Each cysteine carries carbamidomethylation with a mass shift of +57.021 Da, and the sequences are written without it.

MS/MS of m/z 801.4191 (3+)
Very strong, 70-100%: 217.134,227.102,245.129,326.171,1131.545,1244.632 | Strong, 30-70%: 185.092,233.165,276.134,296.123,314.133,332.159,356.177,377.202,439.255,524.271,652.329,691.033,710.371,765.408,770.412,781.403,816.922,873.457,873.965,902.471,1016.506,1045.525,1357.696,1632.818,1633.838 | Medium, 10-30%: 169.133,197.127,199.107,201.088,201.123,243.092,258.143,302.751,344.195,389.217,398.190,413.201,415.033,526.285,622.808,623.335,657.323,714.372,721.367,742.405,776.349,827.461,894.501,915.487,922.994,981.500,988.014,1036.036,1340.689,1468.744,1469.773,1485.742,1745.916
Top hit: FPSPEVLFQIIDNHLQFTEK (confident, 99%)
Chemical formula: C113H168N26O32
Monoisotopic mass: 2401.2318 Da
Bond coverage: 15 of 19
Source protein: Thioredoxin reductase-like selenoprotein T homolog CG3887 (SelT, Q9VMV6)
Residues: 170-189
Residues the ladder does not order: F1-P2, P4-E5, T18-K20
Matched peaks: 377.202 y3; 524.271 y4; 652.329 y5; 765.408 y6; 902.471 y7; 1016.506 y8; 1131.545 y9; 1244.632 y10; 622.808 y10 2+; 1357.696 y11; 1485.742 y12; 1632.818 y13; 816.922 y13 2+; 1745.916 y14; 873.457 y14 2+; 922.994 y15 2+; 1036.036 y17 2+; 691.033 y17 3+; 245.129 b2; 332.159 b3; 657.323 b6; 770.412 b7; 1045.525 b9; 258.143 y2-H2O; 1340.689 y11-NH3; 1468.744 y12-NH3; 217.134 a2; 185.092 internal PS; 199.107 internal PE-CO; 227.102 internal PE; 276.134 internal FQ; 296.123 internal SPE-H2O; 314.133 internal SPE; 326.171 internal PEV; 389.217 internal LFQ; 413.201 internal SPEV; 439.255 internal PEVL; 623.335 internal PSPEVL; 873.965 y14 2+ iso1

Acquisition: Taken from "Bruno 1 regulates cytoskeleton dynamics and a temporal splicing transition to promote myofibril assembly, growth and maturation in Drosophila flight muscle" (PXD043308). Species of origin: Drosophila melanogaster. Conditions of this sample: material: flight muscle. The peptides result from digestion with trypsin. Mass spectrometer: Q Exactive HF. Fragmentation method: HCD.